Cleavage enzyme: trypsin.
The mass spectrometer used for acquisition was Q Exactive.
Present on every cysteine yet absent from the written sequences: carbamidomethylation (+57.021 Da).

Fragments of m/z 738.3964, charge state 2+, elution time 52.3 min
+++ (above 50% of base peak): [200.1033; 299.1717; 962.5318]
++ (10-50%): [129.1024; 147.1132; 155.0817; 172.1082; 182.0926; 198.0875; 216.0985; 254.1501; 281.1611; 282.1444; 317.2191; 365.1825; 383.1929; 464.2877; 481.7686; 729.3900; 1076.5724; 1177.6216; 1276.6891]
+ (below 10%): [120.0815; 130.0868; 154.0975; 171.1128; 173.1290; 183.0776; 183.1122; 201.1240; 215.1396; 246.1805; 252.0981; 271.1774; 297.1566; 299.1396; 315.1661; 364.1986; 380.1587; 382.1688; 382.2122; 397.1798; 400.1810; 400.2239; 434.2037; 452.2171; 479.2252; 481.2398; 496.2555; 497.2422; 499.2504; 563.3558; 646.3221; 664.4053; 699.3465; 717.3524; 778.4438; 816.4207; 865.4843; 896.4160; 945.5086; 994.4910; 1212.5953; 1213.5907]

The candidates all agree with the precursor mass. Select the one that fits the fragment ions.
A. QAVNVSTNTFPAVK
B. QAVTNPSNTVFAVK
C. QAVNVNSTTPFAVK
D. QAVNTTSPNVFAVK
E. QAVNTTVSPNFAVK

Selected: B, QAVTNPSNTVFAVK. For the b and y ions, the match counts are 7 for A, 16 for B, 8 for C, 11 for D and 10 for E.

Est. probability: 99%
Fragment annotation: 120.0815 is imm F; 129.1024 is y1-H2O; 130.0868 is y1-NH3; 147.1132 is y1; 171.1128 is int AV; 172.1082 is a2; 173.1290 is int VT-CO; 182.0926 is b2-H2O; 183.0776 is b2-NH3; 183.1122 is int VT-H2O; 198.0875 is int TN-H2O; 200.1033 is b2; 201.1240 is int VT; 216.0985 is int TN; 246.1805 is y2; 271.1774 is a3; 281.1611 is b3-H2O; 282.1444 is b3-NH3; 297.1566 is int VTN-H2O; 299.1717 is b3; 315.1661 is int VTN; 317.2191 is y3; 382.2122 is b4-H2O; 383.1929 is b4-NH3; 400.1810 is int TNPS; 400.2239 is b4; 464.2877 is y4; 481.7686 is y9^2+; 496.2555 is b5-H2O; 499.2504 is int PSNTV; 563.3558 is y5; 646.3221 is int PSNTVF; 664.4053 is y6; 729.3900 is parent-H2O^2+; 778.4438 is y7; 865.4843 is y8; 896.4160 is b9-NH3; 945.5086 is y9-NH3; 962.5318 is y9; 994.4910 is b10-H2O; 1076.5724 is y10; 1177.6216 is y11; 1212.5953 is b12-H2O; 1213.5907 is b12-NH3; 1276.6891 is y12